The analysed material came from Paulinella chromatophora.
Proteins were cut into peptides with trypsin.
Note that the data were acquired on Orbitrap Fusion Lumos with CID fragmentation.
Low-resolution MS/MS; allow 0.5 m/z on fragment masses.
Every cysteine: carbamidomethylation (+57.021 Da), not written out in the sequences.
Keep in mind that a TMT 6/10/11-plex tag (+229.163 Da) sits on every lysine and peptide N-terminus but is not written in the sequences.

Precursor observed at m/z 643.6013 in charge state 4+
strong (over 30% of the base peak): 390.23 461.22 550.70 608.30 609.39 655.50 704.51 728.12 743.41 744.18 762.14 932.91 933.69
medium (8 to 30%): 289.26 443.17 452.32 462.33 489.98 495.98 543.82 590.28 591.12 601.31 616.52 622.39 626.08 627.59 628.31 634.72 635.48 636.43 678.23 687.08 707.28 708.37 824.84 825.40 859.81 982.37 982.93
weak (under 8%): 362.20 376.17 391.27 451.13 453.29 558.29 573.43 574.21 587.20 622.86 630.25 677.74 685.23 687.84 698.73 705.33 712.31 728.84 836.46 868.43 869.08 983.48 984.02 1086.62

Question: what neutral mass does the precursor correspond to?
2570.376 Da, found by subtracting 1.00728 from the m/z and multiplying the difference by 4.

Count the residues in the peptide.
It contains 18 residues.

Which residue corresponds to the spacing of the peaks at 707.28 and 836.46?
Gap of 129.18 observed, consistent with residue mass 129.04 for glutamate (E).

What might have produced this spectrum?
QLQKEDATIYSEVFATNR
P(correct): 99%

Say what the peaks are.
y(2) (289.26), y(3) (390.23), y(4) (461.22), y(5) (608.30), y(6) (707.28), y(7) (836.46), y(9) (1086.62), b(6)^2+ (601.31), b(9)^2+ (743.41), b(10)^2+ (824.84), b(11)^2+ (868.43), b(12)^2+ (932.91), b(13)^2+ (982.93), y(5)-H2O (590.28), y(4)-H2O or a(2) (443.17), y(9)^2+ or b(5)^2+ (543.82), y(3) 13C (391.27), y(4) 13C (462.33), y(5) 13C (609.39), y(6) 13C (708.37)

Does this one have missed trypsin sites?
Missed sites: 1, after K4.

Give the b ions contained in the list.
b6, b9, b10, b11, b12 and b13.

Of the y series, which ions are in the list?
y2, y3, y4, y5, y6, y7 and y9.

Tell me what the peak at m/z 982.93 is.
The signal at m/z 982.93 corresponds to b(13)^2+, namely the first 13 residues (QLQKEDATIYSEV), charge 2+.